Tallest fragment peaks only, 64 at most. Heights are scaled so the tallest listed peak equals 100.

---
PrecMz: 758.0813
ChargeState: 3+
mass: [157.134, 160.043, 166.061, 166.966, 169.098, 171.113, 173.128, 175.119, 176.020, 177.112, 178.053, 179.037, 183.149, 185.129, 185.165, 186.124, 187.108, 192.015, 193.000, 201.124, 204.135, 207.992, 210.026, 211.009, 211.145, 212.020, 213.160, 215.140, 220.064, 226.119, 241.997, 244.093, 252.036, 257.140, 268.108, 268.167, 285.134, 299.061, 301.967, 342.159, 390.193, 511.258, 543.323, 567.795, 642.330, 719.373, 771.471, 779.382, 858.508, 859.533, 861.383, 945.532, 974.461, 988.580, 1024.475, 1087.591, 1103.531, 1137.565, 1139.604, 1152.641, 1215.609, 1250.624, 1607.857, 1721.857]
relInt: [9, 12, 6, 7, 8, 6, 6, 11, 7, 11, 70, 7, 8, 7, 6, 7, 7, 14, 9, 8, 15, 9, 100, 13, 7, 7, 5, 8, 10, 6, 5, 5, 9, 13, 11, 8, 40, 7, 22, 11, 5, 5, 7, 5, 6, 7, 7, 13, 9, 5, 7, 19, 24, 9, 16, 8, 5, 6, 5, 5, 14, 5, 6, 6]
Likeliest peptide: FHGPIIGAGAYTVEKAETLIGK - highly likely
Modifications: none
Assignments: y2-H2O = 186.124, y2-NH3 = 187.108, y2 = 204.135, a2 = 257.140, b2 = 285.134, b3 = 342.159, y8 = 859.533, y9 = 988.580, y16 = 1607.857

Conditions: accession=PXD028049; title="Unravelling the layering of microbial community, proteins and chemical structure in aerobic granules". The sample: organism: microbial community (aerobic granular sludge); extract: cation exchange resin layer extraction, protein. The digesting enzyme was trypsin. Instrument used: Q Exactive HF.